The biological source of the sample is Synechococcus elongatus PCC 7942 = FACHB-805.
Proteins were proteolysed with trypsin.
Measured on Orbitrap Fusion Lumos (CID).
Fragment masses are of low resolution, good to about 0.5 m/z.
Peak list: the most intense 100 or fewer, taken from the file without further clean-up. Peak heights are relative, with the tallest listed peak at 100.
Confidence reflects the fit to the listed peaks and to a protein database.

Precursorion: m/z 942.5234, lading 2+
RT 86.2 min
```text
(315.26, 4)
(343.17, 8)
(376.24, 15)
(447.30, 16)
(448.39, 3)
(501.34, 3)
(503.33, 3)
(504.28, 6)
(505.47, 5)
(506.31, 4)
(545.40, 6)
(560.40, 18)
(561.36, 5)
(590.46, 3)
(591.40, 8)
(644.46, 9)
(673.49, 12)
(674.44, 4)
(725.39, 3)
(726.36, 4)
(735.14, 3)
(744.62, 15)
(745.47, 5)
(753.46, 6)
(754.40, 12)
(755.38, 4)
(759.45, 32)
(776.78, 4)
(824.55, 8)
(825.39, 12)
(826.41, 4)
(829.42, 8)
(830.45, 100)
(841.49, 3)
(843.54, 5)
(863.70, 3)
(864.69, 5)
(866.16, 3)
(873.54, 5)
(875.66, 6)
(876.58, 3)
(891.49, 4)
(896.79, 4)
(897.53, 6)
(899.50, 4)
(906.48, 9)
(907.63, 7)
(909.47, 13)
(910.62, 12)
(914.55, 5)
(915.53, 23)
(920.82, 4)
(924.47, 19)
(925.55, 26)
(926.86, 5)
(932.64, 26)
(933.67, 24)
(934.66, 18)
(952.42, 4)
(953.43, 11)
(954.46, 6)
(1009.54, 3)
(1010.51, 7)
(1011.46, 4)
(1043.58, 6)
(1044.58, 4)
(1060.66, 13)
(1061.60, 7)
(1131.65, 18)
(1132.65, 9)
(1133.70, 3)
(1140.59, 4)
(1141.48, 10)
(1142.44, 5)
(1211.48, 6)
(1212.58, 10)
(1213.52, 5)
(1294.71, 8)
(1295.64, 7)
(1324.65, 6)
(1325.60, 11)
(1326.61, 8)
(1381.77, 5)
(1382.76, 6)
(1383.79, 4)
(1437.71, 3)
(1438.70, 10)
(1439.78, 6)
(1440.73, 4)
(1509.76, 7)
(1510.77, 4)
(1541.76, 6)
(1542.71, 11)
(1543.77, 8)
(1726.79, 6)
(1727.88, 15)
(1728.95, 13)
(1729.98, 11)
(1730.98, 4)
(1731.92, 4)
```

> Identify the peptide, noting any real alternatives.
[TMT6plex]-IC[Carbamidomethyl]SYAQGMALLAK[TMT6plex]
ID confidence: firm, 99%

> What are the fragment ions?
  376.24 y(1)
  447.30 y(2)
  560.40 y(3)
  673.49 y(4)
  744.62 y(5)
  875.66 y(6)
  932.64 y(7)
  1060.66 y(8)
  1131.65 y(9)
  1294.71 y(10)
  1381.77 y(11)
  1541.76 y(12)
  343.17 b(1)
  503.33 b(2)
  590.46 b(3)
  753.46 b(4)
  824.55 b(5)
  952.42 b(6)
  1009.54 b(7)
  1140.59 b(8)
  1211.48 b(9)
  1324.65 b(10)
  1437.71 b(11)
  914.55 y(7)-H2O
  915.53 y(7)-NH3
  1043.58 y(8)-NH3
  315.26 a(1)
  725.39 a(4)
  924.47 a(6)
  448.39 y(2) 13C
  561.36 y(3) 13C
  674.44 y(4) 13C
  745.47 y(5) 13C
  876.58 y(6) 13C
  1044.58 y(8)-NH3 13C
  1061.60 y(8) 13C
  1132.65 y(9) 13C
  1295.64 y(10) 13C

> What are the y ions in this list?
y1, y2, y3, y4, y5, y6, y7, y8, y9, y10, y11 and y12.

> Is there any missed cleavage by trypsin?
None were missed.

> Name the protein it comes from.
6-phosphogluconate dehydrogenase, decarboxylating (gnd, P21577), residues 334 to 346; it is shared, with other genes numbering 1.

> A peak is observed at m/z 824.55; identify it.
m/z 824.55, ion b(5), the first 5 residues (ICSYA), charge 1+.